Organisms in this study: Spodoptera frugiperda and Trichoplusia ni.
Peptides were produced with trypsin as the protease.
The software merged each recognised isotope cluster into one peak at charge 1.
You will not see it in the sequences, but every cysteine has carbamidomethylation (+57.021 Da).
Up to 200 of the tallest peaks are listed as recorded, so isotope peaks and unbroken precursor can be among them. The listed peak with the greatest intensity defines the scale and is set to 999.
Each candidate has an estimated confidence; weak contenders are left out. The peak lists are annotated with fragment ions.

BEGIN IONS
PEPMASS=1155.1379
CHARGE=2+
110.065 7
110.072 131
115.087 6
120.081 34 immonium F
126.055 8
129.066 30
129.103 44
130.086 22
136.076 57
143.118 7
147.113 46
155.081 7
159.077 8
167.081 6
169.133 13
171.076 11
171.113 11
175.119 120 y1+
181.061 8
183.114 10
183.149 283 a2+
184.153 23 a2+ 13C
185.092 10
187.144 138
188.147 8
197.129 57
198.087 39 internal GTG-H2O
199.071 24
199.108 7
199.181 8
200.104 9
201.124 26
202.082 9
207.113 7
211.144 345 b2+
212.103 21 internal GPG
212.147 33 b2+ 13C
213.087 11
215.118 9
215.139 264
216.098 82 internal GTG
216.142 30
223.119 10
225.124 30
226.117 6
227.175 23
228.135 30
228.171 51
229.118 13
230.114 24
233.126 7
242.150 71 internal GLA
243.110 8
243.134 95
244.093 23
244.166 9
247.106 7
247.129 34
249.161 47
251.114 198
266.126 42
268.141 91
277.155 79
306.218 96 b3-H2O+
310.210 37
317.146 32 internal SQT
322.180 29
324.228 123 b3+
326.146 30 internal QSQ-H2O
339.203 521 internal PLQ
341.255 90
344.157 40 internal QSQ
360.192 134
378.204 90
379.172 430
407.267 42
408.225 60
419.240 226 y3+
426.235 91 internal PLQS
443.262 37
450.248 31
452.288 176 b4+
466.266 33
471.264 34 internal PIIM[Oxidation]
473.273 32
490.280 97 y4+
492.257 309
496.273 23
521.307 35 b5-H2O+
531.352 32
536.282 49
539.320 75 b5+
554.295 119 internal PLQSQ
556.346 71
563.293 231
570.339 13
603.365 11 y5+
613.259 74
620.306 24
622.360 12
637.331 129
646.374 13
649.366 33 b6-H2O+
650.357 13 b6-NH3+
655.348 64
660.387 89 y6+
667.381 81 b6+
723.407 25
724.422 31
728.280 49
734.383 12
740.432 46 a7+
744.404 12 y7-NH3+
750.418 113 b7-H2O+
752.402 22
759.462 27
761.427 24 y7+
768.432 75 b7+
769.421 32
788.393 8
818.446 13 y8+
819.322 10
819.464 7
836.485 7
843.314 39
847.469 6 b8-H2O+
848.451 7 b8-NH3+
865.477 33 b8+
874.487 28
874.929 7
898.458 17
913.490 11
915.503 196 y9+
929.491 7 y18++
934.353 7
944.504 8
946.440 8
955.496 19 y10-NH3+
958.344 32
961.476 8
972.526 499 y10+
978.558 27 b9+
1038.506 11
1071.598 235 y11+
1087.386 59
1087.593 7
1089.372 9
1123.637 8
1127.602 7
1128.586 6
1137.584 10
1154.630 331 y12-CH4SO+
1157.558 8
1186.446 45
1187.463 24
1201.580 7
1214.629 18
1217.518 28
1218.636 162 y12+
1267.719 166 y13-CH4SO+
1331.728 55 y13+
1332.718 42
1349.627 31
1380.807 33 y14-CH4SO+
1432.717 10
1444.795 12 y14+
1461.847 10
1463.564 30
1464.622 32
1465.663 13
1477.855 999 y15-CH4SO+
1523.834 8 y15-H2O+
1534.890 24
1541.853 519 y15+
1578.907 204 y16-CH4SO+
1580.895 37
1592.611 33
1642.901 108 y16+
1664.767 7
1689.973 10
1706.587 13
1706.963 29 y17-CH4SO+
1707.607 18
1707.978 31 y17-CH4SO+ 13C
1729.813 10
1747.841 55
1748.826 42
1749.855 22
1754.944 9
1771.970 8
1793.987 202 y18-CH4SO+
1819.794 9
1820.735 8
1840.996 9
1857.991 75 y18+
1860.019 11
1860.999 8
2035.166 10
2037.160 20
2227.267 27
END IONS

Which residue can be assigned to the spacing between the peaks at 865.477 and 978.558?
A difference of 113.081 is observed; it matches leucine or isoleucine (L/I), residue mass 113.084.

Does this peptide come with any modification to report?
Yes. Mods: oxidation on M11.

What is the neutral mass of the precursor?
2308.261 Da, from (m/z − 1.00728) × 2.

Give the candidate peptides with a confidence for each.
LPLQSQTPIIM[Oxidation]VGPGTGLAPFR
Certainty: 0.99

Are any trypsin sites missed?
There are none.

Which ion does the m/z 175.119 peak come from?
The m/z 175.119 peak is y1+, meaning the last residue (R), charge 1+.

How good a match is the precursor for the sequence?
Using the theoretical m/z of 1155.1379, one obtains an error of 0.0 ppm.

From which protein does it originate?
NADPH--cytochrome P450 reductase (LOC118266656, A0A9R0EID6, Spodoptera frugiperda), residues 532 to 553; number of other genes with the same peptide: 2.